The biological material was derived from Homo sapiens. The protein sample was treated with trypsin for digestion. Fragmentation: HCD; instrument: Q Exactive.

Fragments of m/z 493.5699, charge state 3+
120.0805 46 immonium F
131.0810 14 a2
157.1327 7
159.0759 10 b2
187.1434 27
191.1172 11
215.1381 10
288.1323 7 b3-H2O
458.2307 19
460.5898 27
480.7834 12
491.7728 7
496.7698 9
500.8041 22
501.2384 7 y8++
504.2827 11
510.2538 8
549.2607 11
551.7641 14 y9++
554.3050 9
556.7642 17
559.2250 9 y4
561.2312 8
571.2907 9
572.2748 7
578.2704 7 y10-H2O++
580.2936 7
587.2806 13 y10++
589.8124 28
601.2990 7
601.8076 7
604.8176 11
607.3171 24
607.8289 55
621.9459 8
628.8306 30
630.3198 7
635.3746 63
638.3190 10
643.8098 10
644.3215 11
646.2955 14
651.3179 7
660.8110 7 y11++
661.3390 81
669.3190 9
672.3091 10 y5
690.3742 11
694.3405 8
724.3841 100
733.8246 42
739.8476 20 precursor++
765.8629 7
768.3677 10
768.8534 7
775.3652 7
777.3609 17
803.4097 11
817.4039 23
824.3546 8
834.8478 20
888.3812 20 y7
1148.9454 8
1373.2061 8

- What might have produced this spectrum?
  GTFATLSELHC[+57.0215]DK
Confidence: 99%

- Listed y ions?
  y4, y5, y7, y8, y9, y10 and y11.

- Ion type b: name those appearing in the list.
  b2.